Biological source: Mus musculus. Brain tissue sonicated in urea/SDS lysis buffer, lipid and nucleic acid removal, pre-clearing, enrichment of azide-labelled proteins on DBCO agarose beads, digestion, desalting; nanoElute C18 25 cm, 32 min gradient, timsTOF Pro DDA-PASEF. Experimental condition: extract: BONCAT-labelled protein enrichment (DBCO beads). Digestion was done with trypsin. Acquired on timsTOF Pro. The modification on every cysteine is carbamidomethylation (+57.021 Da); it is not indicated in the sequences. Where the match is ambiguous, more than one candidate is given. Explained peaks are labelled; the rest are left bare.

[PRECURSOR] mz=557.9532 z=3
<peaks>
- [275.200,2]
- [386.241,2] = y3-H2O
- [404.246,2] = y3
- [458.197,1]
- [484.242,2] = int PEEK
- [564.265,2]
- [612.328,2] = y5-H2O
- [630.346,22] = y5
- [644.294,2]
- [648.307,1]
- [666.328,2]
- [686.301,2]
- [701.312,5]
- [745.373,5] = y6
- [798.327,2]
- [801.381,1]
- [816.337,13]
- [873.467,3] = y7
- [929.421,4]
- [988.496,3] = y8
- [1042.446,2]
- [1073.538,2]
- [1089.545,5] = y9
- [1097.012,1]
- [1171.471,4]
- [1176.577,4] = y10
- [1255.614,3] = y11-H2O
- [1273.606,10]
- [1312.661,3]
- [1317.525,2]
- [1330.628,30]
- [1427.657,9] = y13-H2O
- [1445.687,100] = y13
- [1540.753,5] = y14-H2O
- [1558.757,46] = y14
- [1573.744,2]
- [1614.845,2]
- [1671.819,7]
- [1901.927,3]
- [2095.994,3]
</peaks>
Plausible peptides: {"LLDGPSTDKDPEEKK": 0.99}
PTMs: none; Elemental formula: C71H118N18O28; Precursor error: +0.9 ppm; Explained intensity: 66%; Backbone bonds with an ion: 9 of 14; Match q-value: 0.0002; Protein match: Transcription elongation factor A protein 1 (Tcea1, P10711); Location: 76-90; Taxon: Mus musculus; Measured neutral mass: 1670.838 Da